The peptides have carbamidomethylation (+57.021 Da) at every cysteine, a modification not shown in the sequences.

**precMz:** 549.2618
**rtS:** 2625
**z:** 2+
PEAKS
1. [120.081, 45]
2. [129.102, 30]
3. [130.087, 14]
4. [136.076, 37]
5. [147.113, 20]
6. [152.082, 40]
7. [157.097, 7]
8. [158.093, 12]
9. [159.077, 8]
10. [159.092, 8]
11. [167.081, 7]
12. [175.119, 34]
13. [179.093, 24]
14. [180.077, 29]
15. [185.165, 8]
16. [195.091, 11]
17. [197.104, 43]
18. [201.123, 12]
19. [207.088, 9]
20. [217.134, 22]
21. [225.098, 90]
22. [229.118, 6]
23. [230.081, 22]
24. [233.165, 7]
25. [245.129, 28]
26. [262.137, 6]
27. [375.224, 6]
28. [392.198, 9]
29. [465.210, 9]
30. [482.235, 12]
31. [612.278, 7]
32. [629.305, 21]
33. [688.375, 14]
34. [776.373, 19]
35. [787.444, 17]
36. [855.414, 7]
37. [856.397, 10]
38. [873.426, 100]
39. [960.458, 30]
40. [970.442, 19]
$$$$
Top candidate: HSPFFSGYR
ID confidence: 99%
Modifications: none; Molecular formula: C52H68N14O13; Calculated monoisotopic mass: 1096.5090 Da; Precursor error: +0.0 ppm; Explained intensity: 63%; Cleavages seen: 6 of 8; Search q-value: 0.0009; Protein: Elongation factor Tu (tuf, Q73PN3); Observed mass: 1096.509 Da
Identified fragments: y7 873.426 | b2 225.098 | imm F 120.081 | a2 197.104 | imm Y 136.076 | y1 175.119 | y8 960.458 | int(PF) 245.129 | int(PF-CO) 217.134 | y5 629.305 | y6 776.373 | y4 482.235 | y1-NH3 158.093 | y7-NH3 856.397 | int(PFF) 392.198 | y4-NH3 465.210 | b2-H2O 207.088 | y5-NH3 612.278 | y7-H2O 855.414

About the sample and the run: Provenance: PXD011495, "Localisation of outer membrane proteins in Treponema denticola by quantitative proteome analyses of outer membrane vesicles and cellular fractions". Sample organism: Treponema denticola ATCC 35405. Digestion: trypsin. Instrument and fragmentation method: Q Exactive, HCD.